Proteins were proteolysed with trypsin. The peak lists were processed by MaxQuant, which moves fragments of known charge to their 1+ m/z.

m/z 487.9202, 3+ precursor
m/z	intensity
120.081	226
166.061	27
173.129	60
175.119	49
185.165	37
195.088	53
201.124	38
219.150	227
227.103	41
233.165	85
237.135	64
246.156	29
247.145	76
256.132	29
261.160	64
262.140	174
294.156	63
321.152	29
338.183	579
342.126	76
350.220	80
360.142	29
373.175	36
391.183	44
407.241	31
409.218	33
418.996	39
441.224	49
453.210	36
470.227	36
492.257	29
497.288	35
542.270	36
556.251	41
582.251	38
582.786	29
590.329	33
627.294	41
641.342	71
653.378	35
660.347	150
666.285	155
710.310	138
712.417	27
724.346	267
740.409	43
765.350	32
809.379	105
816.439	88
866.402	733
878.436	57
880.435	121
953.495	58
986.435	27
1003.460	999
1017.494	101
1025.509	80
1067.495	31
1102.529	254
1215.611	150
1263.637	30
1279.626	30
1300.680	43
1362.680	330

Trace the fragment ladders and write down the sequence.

In neutral form, the 3+ precursor at m/z 487.9202 has a mass of 1460.739 Da.

y ions read from the C-terminal end; the starting point is water plus a proton (19.018):
y1 175.119: +156.101 = R
y2 338.183: +163.064 = Y
y3 453.210: +115.027 = D
y4 582.251: +129.041 = E
y5 710.310: +128.059 = Q
y6 809.379: +99.069 = V
y7 866.402: +57.023 = G
y8 1003.460: +137.058 = H
y9 1102.529: +99.069 = V
y10 1215.611: +113.082 = L/I
y11 1362.680: +147.069 = F
Difference between MH+ and the last y ion: 99.07 = V

b fragments, read from the N-terminus, starting with one proton (1.007):
b2 247.145: +246.138 = perhaps F + V (order unknown)
b? 653.378: +406.233 = a gap, not read here

VFIVHGVQEDYR is the matched peptide, and its calculated mass is 1460.741 Da. The masses do not tell L from I, so that choice is not read from the ladders.

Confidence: 99%
Fragment ions:
- imm. F, 120.08
- y1, 175.12
- int(HG), 195.09
- a2, 219.15
- int(FI-28), 233.17
- int(VH), 237.14
- b2, 247.15
- int(FI), 261.16
- int(VHG), 294.16
- y2, 338.18
- int(IVH), 350.22
- int(IVHG), 407.24
- y3, 453.21
- int(FIVH), 497.29
- y4, 582.25
- b6, 653.38
- y5, 710.31
- y6, 809.38
- y7, 866.40
- y8-17, 986.44
- y8, 1003.46
- y9, 1102.53
- y10, 1215.61
- y11, 1362.68